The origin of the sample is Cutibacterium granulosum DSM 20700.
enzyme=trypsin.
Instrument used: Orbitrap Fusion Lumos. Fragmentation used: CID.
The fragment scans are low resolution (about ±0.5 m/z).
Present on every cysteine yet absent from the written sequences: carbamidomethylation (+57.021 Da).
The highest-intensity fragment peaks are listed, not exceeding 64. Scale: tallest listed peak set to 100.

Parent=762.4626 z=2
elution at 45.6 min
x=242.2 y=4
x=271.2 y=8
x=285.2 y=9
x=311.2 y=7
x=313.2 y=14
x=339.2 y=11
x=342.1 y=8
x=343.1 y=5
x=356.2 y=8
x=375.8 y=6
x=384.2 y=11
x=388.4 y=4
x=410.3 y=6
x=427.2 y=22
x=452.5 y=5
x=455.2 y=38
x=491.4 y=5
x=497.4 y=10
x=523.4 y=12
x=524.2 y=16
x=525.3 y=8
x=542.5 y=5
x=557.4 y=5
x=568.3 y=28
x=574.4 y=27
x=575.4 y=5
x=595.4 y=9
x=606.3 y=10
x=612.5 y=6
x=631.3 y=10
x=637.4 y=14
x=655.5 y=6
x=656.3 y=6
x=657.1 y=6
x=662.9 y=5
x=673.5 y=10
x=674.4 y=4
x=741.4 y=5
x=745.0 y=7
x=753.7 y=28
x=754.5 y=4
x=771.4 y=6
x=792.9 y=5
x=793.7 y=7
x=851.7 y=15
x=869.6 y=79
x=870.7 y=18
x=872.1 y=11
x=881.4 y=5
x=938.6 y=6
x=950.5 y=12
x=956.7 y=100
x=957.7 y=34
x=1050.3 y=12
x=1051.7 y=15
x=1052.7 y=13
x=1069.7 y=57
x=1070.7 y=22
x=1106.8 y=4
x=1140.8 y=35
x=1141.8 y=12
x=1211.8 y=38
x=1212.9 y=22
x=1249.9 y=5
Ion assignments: y3 = 388.4 | y5 = 574.4 | y6 = 673.5 | y8 = 869.6 | y9 = 956.7 | y10 = 1069.7 | y11 = 1140.8 | y12 = 1211.8 | y12++ = 606.3 | y13++ = 662.9 | b4 = 313.2 | b5 = 384.2 | b6 = 455.2 | b7 = 568.3 | b11 = 950.5 | y5-NH3 = 557.4 | y9-H2O = 938.6 | y10-H2O = 1051.7 | b8-H2O = 637.4 | a4 = 285.2 | a5 = 356.2 | a6 = 427.2 | prec-H2O++ = 753.7 | y5 isotope = 575.4 | y6 isotope = 674.4 | y8 isotope = 870.7 | y9 isotope = 957.7 | y10 isotope = 1070.7 | y11 isotope = 1141.8 | y12 isotope = 1212.9
Proposed sequence: AGAIAALSPVVGEIKK
Match confidence: 99%
Elemental formula: C69H122N18O20
Matched intensity: 73%
Cleavages seen: 9 of 15
Species: Cutibacterium granulosum
Measured neutral mass: 1522.911 Da
Residues whose order the peaks leave open: A1-A3, P9-V10, G12-E13, I14-K16